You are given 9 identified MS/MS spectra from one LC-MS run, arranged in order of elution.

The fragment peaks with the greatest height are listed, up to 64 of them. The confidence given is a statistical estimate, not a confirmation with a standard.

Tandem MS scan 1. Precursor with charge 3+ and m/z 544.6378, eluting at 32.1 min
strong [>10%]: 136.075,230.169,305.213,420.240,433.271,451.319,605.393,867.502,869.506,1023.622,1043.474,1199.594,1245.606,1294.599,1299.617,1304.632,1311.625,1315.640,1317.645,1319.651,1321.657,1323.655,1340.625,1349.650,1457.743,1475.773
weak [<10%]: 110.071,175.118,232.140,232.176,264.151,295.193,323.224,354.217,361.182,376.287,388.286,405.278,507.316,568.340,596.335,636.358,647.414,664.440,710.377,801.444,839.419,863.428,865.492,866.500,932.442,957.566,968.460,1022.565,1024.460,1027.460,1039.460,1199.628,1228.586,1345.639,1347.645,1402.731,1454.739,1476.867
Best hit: (+304.21)-QYNEEGRK(+304.21) (prob. 90%)
Molecular formula: C58[13C]14H116N16[15N]4O22 | Calculated mass: 1630.8924 Da | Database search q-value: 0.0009 | From protein: Heterogeneous nuclear ribonucleoprotein U-like protein 1 (Hnrnpul1, Q8VDM6) | Order not fixed by the main ion series: G6-R7
Fragment annotation: imm(Y) at 136.075 | whole tag at 305.213 | a1+ at 405.278 | b1+ at 433.271 | y1+ at 451.319 | a2+ at 568.340 | b2+ at 596.335 | y3-NH3+ at 647.414 | y3+ at 664.440 | b3+ at 710.377 | b4+ at 839.419 | b5+ at 968.460 | y7+ at 1199.628

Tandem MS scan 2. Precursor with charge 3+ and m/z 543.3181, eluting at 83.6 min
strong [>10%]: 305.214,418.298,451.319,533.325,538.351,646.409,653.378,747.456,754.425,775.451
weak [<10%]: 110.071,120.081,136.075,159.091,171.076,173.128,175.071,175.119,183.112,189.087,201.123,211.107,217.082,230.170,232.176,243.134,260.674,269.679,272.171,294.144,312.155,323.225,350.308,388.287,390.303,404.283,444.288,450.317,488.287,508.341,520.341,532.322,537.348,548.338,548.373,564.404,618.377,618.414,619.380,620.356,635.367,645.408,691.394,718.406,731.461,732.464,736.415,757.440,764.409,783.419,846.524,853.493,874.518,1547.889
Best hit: (+304.21)-LDLEVTDSK(+304.21) (prob. 99%)
Molecular formula: C59[13C]14H124N12[15N]4O24 | Calculated mass: 1626.9325 Da | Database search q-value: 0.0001 | From protein: General vesicular transport factor p115 (Uso1, Q9Z1Z0) | Order not fixed by the main ion series: none
Fragment annotation: int. VT-CO at 173.128 | int. VT-H2O at 183.112 | int. TD-CO at 189.087 | int. VT at 201.123 | int. TD at 217.082 | int. LE at 243.134 | y2-H2O++ at 260.674 | y2++ at 269.679 | whole tag at 305.214 | a1+ at 390.303 | b1+ at 418.298 | y1+ at 451.319 | y2-H2O+ at 520.341 | b2+ at 533.325 | y2+ at 538.351 | a3+ at 618.414 | y3-H2O+ at 635.367 | b3+ at 646.409 | y3+ at 653.378 | y4-H2O+ at 736.415 | a4+ at 747.456 | y4+ at 754.425 | b4-H2O+ at 757.440 | b4+ at 775.451 | a5+ at 846.524 | y5+ at 853.493 | b5+ at 874.518

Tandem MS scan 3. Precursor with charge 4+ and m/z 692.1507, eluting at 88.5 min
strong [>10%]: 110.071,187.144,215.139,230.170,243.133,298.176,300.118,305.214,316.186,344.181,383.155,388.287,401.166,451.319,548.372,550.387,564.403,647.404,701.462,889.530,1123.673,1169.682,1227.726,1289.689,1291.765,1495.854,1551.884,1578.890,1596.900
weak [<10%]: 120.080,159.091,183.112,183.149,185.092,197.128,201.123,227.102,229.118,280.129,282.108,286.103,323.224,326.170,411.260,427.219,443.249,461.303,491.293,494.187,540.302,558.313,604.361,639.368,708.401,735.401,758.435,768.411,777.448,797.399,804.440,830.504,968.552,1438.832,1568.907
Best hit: (+304.21)-WAEK(+304.21)PAFGTPLEEHLK(+304.21) (prob. 99%)
Molecular formula: C111[13C]21H204N24[15N]6O33 | Calculated mass: 2764.5734 Da | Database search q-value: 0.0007 | From protein: Rho GTPase-activating protein 17 (Arhgap17, Q3UIA2) | Order not fixed by the main ion series: A2-K4, P5-A6, P10-E12
Fragment annotation: imm(H) at 110.071 | imm(F) at 120.080 | imm(W) at 159.091 | whole tag at 305.214 | y1+ at 451.319 | b1+ at 491.293 | y2+ at 564.403 | y3+ at 701.462 | y4+ at 830.504 | b12++ at 968.552 | b4+ at 1123.673 | y7+ at 1169.682 | b6+ at 1291.765 | b7+ at 1438.832 | b8+ at 1495.854 | a9+ at 1568.907 | b9-H2O+ at 1578.890 | b9+ at 1596.900

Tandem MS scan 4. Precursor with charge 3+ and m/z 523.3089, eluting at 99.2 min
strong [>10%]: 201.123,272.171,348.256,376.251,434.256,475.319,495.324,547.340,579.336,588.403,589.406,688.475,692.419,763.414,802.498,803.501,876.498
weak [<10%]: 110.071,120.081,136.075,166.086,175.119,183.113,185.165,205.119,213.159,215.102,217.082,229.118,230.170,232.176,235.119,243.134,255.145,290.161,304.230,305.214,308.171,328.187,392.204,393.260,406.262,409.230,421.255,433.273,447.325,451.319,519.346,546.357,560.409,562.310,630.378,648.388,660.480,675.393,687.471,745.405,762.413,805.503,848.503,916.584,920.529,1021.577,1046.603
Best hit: (+304.21)-ELTDLLGLHPR (prob. 99%)
Molecular formula: C64[13C]7H119N17[15N]2O20 | Calculated mass: 1566.9054 Da | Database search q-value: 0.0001 | From protein: Utrophin (Utrn, E9Q6R7) | Order not fixed by the main ion series: none
Fragment annotation: imm(H) at 110.071 | y1+ at 175.119 | y3++ at 205.119 | y2-NH3+ at 255.145 | y2+ at 272.171 | whole tag at 305.214 | int. GLH at 308.171 | y3-NH3+ at 392.204 | a1+ at 406.262 | y3+ at 409.230 | int. LGLH at 421.255 | b1+ at 434.256 | a2+ at 519.346 | b2+ at 547.340 | y5-NH3+ at 562.310 | y5+ at 579.336 | b3-H2O+ at 630.378 | b3+ at 648.388 | y6-NH3+ at 675.393 | y6+ at 692.419 | b4-H2O+ at 745.405 | b4+ at 763.414 | y7+ at 805.503 | a5+ at 848.503 | b5+ at 876.498 | y8+ at 920.529 | y9+ at 1021.577 | b7+ at 1046.603

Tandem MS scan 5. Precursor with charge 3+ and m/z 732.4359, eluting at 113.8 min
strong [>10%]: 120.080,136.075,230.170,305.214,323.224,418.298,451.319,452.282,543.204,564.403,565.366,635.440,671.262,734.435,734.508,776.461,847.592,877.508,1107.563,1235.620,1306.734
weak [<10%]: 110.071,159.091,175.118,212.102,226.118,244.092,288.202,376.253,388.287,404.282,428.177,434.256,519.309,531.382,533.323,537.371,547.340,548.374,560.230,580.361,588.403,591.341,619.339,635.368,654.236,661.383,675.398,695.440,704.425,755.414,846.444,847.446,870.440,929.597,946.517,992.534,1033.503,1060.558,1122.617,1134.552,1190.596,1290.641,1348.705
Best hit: (+304.21)-FIPNTDDQIIVALK(+304.21) (prob. 99%)
Molecular formula: C89[13C]14H169N19[15N]4O28 | Calculated mass: 2194.2859 Da | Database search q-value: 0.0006 | From protein: Soluble calcium-activated nucleotidase 1 (Cant1, Q8VCF1) | Order not fixed by the main ion series: P3-N4
Fragment annotation: imm(F) at 120.080 | int. PN at 212.102 | int. DQ at 244.092 | whole tag at 305.214 | int. PNTD at 428.177 | y1+ at 451.319 | b1+ at 452.282 | a2+ at 537.371 | int. PNTDD at 543.204 | y2+ at 564.403 | b2+ at 565.366 | y3+ at 635.440 | int. PNTDDQ at 671.262 | y4+ at 734.508 | b4+ at 776.461 | y5+ at 847.592 | b5+ at 877.508 | b6+ at 992.534 | b7+ at 1107.563 | b8+ at 1235.620 | b9+ at 1348.705
Apparently also in the isolation window: (+304.21)-ELGENVNMVLVPFK(+304.21), charge 3, m/z 733.09; its peaks: b2+ at 547.340 | y3+ at 695.440 | b5+ at 847.446 | b6+ at 946.517 | b7+ at 1060.558

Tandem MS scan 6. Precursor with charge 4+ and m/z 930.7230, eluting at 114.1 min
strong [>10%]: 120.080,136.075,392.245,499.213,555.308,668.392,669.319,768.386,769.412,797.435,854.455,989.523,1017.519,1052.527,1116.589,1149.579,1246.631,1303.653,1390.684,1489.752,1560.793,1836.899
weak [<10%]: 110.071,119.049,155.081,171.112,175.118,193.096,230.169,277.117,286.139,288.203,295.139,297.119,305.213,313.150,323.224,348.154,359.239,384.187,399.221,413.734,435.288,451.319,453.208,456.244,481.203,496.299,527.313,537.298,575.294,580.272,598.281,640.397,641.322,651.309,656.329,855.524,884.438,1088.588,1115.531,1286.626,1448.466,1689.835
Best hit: (+304.21)-SYIEGYVPSQADVAVFEAVSGPPPADLC(+57.02)HALR (prob. 99%)
Molecular formula: C161[13C]7H256N40[15N]2O51S | Calculated mass: 3718.8626 Da | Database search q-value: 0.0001 | From protein: Elongation factor 1-beta (Eef1b, O70251) | Order not fixed by the main ion series: P8-V15, P24-A25
Fragment annotation: imm(H) at 110.071 | imm(F) at 120.080 | imm(Y) at 136.075 | int. GP at 155.081 | int. VA at 171.112 | y1+ at 175.118 | int. FE at 277.117 | int. ADV at 286.139 | y2+ at 288.203 | int. PSQ-H2O at 295.139 | whole tag at 305.213 | int. PSQ at 313.150 | int. FEA at 348.154 | y3+ at 359.239 | int. PSQA at 384.187 | b1+ at 392.245 | y4+ at 496.299 | int. PSQAD at 499.213 | a2+ at 527.313 | b2-H2O+ at 537.298 | b2+ at 555.308 | y10++ at 575.294 | int. PSQADV at 598.281 | a3+ at 640.397 | y5+ at 656.329 | b3+ at 668.392 | y6+ at 769.412 | b4+ at 797.435 | b5+ at 854.455 | y7+ at 884.438 | a6+ at 989.523 | b6+ at 1017.519 | y9+ at 1052.527 | a7+ at 1088.588 | b7+ at 1116.589 | y10+ at 1149.579 | y11+ at 1246.631 | y12-NH3+ at 1286.626 | y12+ at 1303.653 | y13+ at 1390.684 | y14+ at 1489.752 | y15+ at 1560.793 | y16+ at 1689.835 | y17+ at 1836.899

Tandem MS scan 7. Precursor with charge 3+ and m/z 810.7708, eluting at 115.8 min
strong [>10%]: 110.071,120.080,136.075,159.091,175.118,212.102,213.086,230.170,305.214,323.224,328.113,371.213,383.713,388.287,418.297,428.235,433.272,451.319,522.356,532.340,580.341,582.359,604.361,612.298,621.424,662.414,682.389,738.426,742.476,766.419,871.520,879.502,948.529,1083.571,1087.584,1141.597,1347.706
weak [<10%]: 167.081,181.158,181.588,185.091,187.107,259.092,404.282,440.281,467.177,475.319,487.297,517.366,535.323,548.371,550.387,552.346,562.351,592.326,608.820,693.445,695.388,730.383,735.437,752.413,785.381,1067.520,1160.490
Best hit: (+304.21)-QFWIFDVQNPDDVAK(+304.21) (prob. 99%)
Molecular formula: C101[13C]14H170N22[15N]4O31 | Calculated mass: 2429.2876 Da | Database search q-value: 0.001 | From protein: Platelet glycoprotein 4 (Cd36, Q08857) | Order not fixed by the main ion series: F5-D6, V7-N9, P10-D12
Fragment annotation: imm(F) at 120.080 | imm(W) at 159.091 | int. PD-CO at 185.091 | int. NP at 212.102 | int. PD at 213.086 | whole tag at 305.214 | int. PDD at 328.113 | b1+ at 433.272 | y1+ at 451.319 | y2+ at 522.356 | a2+ at 552.346 | b2+ at 580.341 | y3+ at 621.424 | a3+ at 738.426 | b3+ at 766.419 | b4+ at 879.502 | y6+ at 948.529 | b6+ at 1141.597
Apparently also in the isolation window: (+304.21)-GLGPIEEDTILVIDPNK(+304.21), charge 3, m/z 811.14; its peaks: b2+ at 475.319 | b3+ at 532.340 | y3+ at 662.414 | b5+ at 742.476 | b6+ at 871.520

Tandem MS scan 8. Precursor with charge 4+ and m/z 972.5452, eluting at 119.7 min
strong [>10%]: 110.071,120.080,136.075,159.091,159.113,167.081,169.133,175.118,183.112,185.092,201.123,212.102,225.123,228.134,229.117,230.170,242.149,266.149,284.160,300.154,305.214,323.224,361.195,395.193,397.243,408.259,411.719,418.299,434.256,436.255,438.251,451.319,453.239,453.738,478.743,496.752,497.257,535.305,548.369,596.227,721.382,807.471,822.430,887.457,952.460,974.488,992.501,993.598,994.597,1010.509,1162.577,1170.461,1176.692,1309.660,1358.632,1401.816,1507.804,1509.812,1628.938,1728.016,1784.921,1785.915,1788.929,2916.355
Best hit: (+304.21)-ETWTTSVAEVQPSVLQVVNLPLVERPVC(+57.02)K(+304.21) (prob. 90%)
Molecular formula: C162[13C]14H290N40[15N]4O51S | Calculated mass: 3886.1523 Da | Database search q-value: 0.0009 | From protein: Prothrombin (F2, P00735) | Order not fixed by the main ion series: T5-S6, V7-E9, V10-V17, N19-L20, P21-R25, P26-C28
Fragment annotation: imm(W) at 159.091 | int. PSV-H2O at 266.149 | int. PSV at 284.160 | int. VAE at 300.154 | whole tag at 305.214 | int. PSVL at 397.243 | b1+ at 434.256 | y1+ at 451.319 | b2+ at 535.305 | b3+ at 721.382 | y4+ at 807.471 | b4+ at 822.430 | b6-H2O+ at 992.501 | b6+ at 1010.509 | b9+ at 1309.660 | y9+ at 1401.816 | y11+ at 1628.938 | y12+ at 1728.016

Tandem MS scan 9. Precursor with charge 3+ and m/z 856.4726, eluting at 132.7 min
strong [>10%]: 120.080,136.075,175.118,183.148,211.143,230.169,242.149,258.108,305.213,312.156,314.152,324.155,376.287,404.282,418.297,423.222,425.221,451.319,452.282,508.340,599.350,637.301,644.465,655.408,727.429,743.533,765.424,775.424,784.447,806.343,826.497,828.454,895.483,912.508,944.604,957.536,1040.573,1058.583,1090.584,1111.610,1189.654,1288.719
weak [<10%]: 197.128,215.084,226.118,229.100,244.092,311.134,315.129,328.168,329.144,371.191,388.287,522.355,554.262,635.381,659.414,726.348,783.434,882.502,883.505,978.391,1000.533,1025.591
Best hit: (+304.21)-VPPEVMTAVDQALQEFGK(+304.21) (prob. 99%)
Molecular formula: C103[13C]14H189N23[15N]4O34S | Calculated mass: 2566.3962 Da | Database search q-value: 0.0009 | From protein: Peroxisomal 2,4-dienoyl-CoA reductase [(3E)-enoyl-CoA-producing] (Decr2, Q9WV68) | Order not fixed by the main ion series: P2-E4, A8-A12
Fragment annotation: imm(F) at 120.080 | int. LQ at 242.149 | int. DQ at 244.092 | int. QE at 258.108 | whole tag at 305.213 | int. DQA at 315.129 | int. PPE at 324.155 | int. LQE at 371.191 | a1+ at 376.287 | b1+ at 404.282 | int. PPEV at 423.222 | y1+ at 451.319 | y2+ at 508.340 | int. PPEVM at 554.262 | y3+ at 655.408 | b4+ at 727.429 | y4+ at 784.447 | b5+ at 826.497 | y5-NH3+ at 895.483 | y5+ at 912.508 | b6+ at 957.536 | y6+ at 1025.591 | b7-H2O+ at 1040.573 | b7+ at 1058.583 | b8-H2O+ at 1111.610

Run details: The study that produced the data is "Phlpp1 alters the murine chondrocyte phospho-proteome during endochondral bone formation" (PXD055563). Source species: Mus musculus. The study asks whether the phosphatases Phlpp1 and Phlpp2 regulate endochondral ossification and how their loss changes chondrocyte signaling. Chondrocytes from wild type, Phlpp1-/-, Phlpp2-/- and Phlpp1/2 double knockout mice were profiled by TMTpro-multiplexed total and phospho-proteomics, alongside transcriptomics. Sample conditions: material: chondrocytes; extract: total protein (unenriched); fraction: 12. Enzyme: trypsin. The experiment used Orbitrap Fusion Lumos as its mass spectrometer.